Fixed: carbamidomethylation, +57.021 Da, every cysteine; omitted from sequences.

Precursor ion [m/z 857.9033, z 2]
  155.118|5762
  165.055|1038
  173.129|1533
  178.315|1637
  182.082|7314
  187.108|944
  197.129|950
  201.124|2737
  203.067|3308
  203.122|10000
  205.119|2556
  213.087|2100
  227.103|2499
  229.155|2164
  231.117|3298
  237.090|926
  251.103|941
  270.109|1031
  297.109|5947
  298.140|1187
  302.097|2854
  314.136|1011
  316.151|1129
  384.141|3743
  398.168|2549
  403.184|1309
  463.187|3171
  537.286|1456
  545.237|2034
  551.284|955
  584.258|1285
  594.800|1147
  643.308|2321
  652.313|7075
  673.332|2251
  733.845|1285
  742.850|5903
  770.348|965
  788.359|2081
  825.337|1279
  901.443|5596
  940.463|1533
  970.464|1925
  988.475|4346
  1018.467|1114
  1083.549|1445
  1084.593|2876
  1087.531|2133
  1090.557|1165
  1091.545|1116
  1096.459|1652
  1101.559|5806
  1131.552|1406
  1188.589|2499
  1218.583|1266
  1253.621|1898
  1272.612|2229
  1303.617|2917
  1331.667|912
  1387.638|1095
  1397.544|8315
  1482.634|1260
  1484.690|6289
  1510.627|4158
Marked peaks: 182.082 y1; 297.109 y2; 384.141 y3; 584.258 y5; 940.463 y8; 1087.531 y9; 1272.612 y11; 1387.638 y12; 1484.690 y13; 742.850 y13²⁺; 231.117 b2; 1018.467 b9; 1131.552 b10; 1218.583 b11; 1331.667 b12; 733.845 y13-H2O²⁺; 203.122 a2; 270.109 int. PDG; 298.140 int. DIS-H2O; 316.151 int. DIS; 398.168 int. PDGQ; 403.184 int. SLSD; 545.237 int. PDGQF; 673.332 int. PDGQFK
Proposed sequence: VMPDGQFKDISLSDY (99%)
PTMs: none | Monoisotopic mass: 1713.7920 Da | Precursor mass error: +0.0 ppm | Cleavages seen: 11 of 14 | Taxon: Homo sapiens | Cleavage: one end was not made by the enzyme | Order not fixed by the main ion series: V1-M2, G5-Q6, K8-D9

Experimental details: Sample species: Homo sapiens. Conditions of this sample: method: Orbitrap Fusion Lumos, chymotrypsin digest, EThcD. The proteins were cleaved with chymotrypsin. The experiment used HCD for fragmentation.